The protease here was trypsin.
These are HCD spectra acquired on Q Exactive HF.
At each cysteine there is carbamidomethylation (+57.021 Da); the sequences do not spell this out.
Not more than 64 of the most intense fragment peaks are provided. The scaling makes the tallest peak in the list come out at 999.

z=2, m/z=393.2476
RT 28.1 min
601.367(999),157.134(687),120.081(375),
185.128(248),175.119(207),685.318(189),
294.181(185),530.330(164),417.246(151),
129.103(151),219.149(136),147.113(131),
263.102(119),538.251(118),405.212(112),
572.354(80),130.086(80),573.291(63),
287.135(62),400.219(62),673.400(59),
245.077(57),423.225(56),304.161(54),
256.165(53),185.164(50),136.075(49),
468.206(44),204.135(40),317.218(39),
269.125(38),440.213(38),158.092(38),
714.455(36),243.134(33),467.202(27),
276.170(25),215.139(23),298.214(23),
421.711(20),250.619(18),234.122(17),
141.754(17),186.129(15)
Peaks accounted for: 601.367 y5; 157.134 a2; 185.128 b2; 175.119 y1; 530.330 y4; 417.246 y3; 287.135 y2-NH3; 400.219 y3-NH3; 304.161 y2; 256.165 b3; 158.092 y1-NH3; 714.455 y6; 243.134 int. IE; 215.139 int. IE-CO; 298.214 int. IAL
Proposed peptide: AIALIER - fairly high or AILALER - very low
More than one peptide fits the precursor and some of the fragments.
Elemental formula: C35H64N10O10; Calculated monoisotopic mass: 784.4807 Da; Intensity explained: 55%; Backbone bonds with an ion: 6 of 6; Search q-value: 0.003; Residues the ladder does not order: none